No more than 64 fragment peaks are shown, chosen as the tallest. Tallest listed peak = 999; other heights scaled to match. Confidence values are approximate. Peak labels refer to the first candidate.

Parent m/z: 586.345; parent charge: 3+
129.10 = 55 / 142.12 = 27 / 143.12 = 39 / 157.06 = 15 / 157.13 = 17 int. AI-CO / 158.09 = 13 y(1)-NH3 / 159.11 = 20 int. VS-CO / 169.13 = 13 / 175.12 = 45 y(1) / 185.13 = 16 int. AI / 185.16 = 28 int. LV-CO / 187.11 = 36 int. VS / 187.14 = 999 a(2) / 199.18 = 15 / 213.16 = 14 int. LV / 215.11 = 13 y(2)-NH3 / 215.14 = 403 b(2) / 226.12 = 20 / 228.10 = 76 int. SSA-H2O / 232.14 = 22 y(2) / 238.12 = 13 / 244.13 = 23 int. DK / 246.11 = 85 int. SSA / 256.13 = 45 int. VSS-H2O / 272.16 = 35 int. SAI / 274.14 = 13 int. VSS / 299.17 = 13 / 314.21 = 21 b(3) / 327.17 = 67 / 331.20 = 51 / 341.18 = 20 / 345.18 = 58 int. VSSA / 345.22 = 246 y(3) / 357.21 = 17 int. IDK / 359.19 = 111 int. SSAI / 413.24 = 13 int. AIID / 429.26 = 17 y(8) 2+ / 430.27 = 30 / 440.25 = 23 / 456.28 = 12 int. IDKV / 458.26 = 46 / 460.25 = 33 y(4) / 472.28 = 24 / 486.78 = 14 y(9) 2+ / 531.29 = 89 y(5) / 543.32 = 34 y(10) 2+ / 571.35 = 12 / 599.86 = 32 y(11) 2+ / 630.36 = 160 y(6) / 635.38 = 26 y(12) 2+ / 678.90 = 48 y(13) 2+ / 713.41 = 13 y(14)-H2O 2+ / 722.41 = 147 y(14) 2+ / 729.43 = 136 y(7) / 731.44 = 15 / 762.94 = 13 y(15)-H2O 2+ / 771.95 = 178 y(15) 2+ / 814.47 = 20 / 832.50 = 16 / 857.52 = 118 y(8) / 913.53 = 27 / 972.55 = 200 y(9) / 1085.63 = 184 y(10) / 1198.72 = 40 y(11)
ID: TLVSSAIIDKVVADLGR
Confidence in the match: 0.99
Also possible: none found
Mods: none
Matched intensity: 87%
Bonds covered: 15 of 16
From protein: Phosphoglucomutase (pgm, B6EHM4)
Location: 348-364
Precursor neutral mass: 1756.013 Da
Residues the ladder does not order: T1-L2

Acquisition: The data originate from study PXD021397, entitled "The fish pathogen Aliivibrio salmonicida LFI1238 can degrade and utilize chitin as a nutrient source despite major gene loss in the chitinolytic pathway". Sample from Aliivibrio salmonicida LFI1238. Cultures in minimal medium with 1% beta-chitin harvested at mid-exponential phase; supernatant, pellet and chitin-bound fractions; BugBuster lysis, TCA precipitation, short SDS-gel cleanup, in-gel trypsin digestion, C18 ZipTip; label-free LC-MS/MS on Q Exactive. Proteolysis: trypsin. Run on Q Exactive, fragmented with HCD.